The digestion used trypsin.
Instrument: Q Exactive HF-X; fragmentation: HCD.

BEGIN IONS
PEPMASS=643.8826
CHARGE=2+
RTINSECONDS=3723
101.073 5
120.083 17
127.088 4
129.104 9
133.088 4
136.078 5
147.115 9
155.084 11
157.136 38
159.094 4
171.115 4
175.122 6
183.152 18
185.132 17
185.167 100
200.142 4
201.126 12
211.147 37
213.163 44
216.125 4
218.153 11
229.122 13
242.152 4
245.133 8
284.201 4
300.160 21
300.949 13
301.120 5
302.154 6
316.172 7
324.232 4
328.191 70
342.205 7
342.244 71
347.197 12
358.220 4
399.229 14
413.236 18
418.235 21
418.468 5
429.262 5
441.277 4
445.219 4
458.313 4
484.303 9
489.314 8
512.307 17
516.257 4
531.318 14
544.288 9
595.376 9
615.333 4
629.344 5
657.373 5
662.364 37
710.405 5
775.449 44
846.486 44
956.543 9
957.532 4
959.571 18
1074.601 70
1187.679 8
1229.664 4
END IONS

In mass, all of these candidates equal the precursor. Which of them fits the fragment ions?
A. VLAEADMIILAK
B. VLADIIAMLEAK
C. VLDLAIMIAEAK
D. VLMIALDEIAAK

C
b and y ions matched in the spectrum: 7 for A, 11 for B, 14 for C and 6 for D.

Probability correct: 99%
Fragment ions:
m/z 129.104: y1-H2O
m/z 147.115: y1
m/z 185.167: a2
m/z 200.142: y2-H2O
m/z 201.126: y2-NH3
m/z 213.163: b2
m/z 218.153: y2
m/z 229.122: internal LD
m/z 245.133: internal IM
m/z 300.160: internal DLA
m/z 316.172: internal AIM
m/z 328.191: b3
m/z 342.205: internal LDL
m/z 347.197: y3
m/z 358.220: internal IMI
m/z 418.235: y4
m/z 429.262: internal LAIM
m/z 441.277: b4
m/z 445.219: internal MIAE
m/z 531.318: y5
m/z 662.364: y6
m/z 775.449: y7
m/z 846.486: y8
m/z 959.571: y9
m/z 1074.601: y10
m/z 1187.679: y11
Probable second peptide in the scan: AIGDQLTC[+57.0215]IFVDHGLLR/3 at m/z 643.35, with y1 175.122, b2 185.132, b3 242.152, y4 458.313, y5 595.376, y6 710.405, y8 956.543, y10 1229.664